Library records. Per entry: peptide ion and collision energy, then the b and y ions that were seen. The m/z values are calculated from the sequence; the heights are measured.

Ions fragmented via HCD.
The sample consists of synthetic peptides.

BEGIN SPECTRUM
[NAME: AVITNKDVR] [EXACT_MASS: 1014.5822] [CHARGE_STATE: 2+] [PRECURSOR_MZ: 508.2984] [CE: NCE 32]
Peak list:
• 171.11 — 28 b2
• 175.12 — 16 y1
• 274.19 — 100 y2
• 284.20 — 5 b3
• 316.18 — 4 y5++
• 366.70 — 19 y6++
• 385.24 — 3 b4
• 389.21 — 7 y3
• 423.25 — 33 y7++
• 472.78 — 9 y8++
• 499.29 — 3 b5
• 517.31 — 7 y4
• 631.35 — 31 y5
• 732.40 — 76 y6
• 742.41 — 21 b7
• 845.48 — 61 y7
END SPECTRUM

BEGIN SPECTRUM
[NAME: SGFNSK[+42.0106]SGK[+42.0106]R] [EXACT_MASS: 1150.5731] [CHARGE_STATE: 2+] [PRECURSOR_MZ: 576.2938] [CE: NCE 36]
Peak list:
• 145.06 — 4 b2
• 175.12 — 17 y1
• 292.13 — 11 b3
• 330.20 — 3 y5++
• 345.22 — 4 y2
• 373.71 — 3 y6++
• 402.25 — 35 y3
• 406.17 — 5 b4
• 430.73 — 2 y7++
• 489.28 — 100 y4
• 493.20 — 4 b5
• 504.27 — 1 y8++
• 659.38 — 45 y5
• 746.42 — 73 y6
• 860.46 — 56 y7
• 1007.53 — 4 y8
END SPECTRUM

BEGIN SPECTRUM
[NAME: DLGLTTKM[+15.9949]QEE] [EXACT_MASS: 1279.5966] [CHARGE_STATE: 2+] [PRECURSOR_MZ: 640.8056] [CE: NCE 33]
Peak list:
• 148.06 — 17 y1
• 229.12 — 59 b2
• 277.10 — 4 y2
• 286.14 — 100 b3
• 399.22 — 8 b4
• 441.70 — 2 y7++
• 500.27 — 4 b5
• 552.20 — 8 y4
• 601.32 — 1 b6
• 680.29 — 11 y5
• 729.41 — 1 b7
• 781.34 — 15 y6
• 876.45 — 4 b8
• 882.39 — 31 y7
• 995.47 — 3 y8
• 1004.51 — 3 b9
• 1052.49 — 13 y9
END SPECTRUM

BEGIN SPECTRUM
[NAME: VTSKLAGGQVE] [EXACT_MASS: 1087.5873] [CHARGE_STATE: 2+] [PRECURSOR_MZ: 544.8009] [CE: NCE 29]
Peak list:
• 148.06 — 46 y1
• 201.12 — 33 b2
• 247.13 — 50 y2
• 416.25 — 3 b4
• 421.74 — 15 b9++
• 489.23 — 4 y5
• 529.33 — 10 b5
• 560.27 — 5 y6
• 600.37 — 21 b6
• 657.39 — 5 b7
• 714.41 — 11 b8
• 801.45 — 4 y8
• 842.47 — 100 b9
• 888.48 — 44 y9
• 941.54 — 18 b10
END SPECTRUM

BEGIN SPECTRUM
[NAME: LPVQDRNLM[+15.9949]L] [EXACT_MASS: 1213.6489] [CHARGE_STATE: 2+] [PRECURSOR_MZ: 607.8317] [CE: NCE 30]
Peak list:
• 132.10 — 4 y1
• 211.14 — 28 b2
• 279.14 — 15 y2
• 310.21 — 7 b3
• 392.22 — 2 y3
• 412.22 — 14 b7++
• 438.27 — 4 b4
• 453.23 — 1 y7++
• 468.77 — 12 b8++
• 502.76 — 2 y8++
• 542.28 — 26 b9++
• 551.29 — 100 y9++
• 553.30 — 3 b5
• 662.37 — 7 y5
• 709.40 — 2 b6
• 777.39 — 22 y6
• 823.44 — 18 b7
• 905.45 — 67 y7
• 936.53 — 13 b8
• 1004.52 — 44 y8
• 1083.56 — 2 b9
• 1101.57 — 18 y9
END SPECTRUM

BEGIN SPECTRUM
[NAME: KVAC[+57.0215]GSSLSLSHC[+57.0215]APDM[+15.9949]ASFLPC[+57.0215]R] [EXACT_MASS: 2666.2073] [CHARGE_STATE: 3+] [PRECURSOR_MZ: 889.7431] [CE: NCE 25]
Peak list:
• 432.20 — 67 y3
• 694.33 — 67 b13++
• 729.85 — 100 b14++
• 1209.54 — 67 y10
• 1220.53 — 67 y22++
END SPECTRUM

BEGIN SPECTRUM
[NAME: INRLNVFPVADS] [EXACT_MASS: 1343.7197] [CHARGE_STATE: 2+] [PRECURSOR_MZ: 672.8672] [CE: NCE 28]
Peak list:
• 106.05 — 4 y1
• 221.08 — 13 y2
• 292.11 — 8 y3
• 355.72 — 2 b6++
• 391.18 — 1 y4
• 429.25 — 11 b7++
• 477.78 — 27 b8++
• 488.24 — 56 y5
• 497.32 — 3 b4
• 527.31 — 9 b9++
• 562.83 — 7 b10++
• 611.36 — 4 b5
• 620.35 — 2 b11++
• 635.30 — 16 y6
• 710.43 — 29 b6
• 857.50 — 100 b7
• 1053.62 — 24 b9
• 1124.66 — 12 b10
END SPECTRUM

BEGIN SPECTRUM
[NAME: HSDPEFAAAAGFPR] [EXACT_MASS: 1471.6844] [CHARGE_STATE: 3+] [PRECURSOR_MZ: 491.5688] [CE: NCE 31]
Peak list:
• 175.12 — 5 y1
• 225.10 — 6 b2
• 272.17 — 14 y2
• 274.15 — 5 y5++
• 283.61 — 5 b5++
• 340.13 — 17 b3
• 357.15 — 25 b6++
• 392.67 — 51 b7++
• 419.24 — 10 y3
• 428.19 — 15 b8++
• 437.18 — 5 b4
• 476.26 — 100 y4
• 547.30 — 88 y5
• 566.22 — 69 b5
• 618.34 — 75 y6
• 689.37 — 45 y7
• 713.29 — 64 b6
• 760.41 — 15 y8
• 784.33 — 43 b7
• 855.36 — 26 b8
• 926.40 — 5 b9
END SPECTRUM

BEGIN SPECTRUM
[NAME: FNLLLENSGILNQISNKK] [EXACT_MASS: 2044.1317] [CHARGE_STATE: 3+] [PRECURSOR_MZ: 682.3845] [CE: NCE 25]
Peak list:
• 147.11 — 2 y1
• 262.12 — 96 b2
• 375.20 — 61 b3
• 389.25 — 7 y3
• 416.24 — 2 y7++
• 488.29 — 22 b4
• 601.37 — 11 b5
• 658.37 — 23 y12++
• 722.89 — 41 y13++
• 730.41 — 8 b6
• 779.43 — 100 y14++
• 831.47 — 12 y7
• 835.98 — 71 y15++
• 892.52 — 54 y16++
• 949.54 — 12 y17++
• 950.02 — 12 b17++
• 1214.68 — 1 b11
• 1315.73 — 4 y12
END SPECTRUM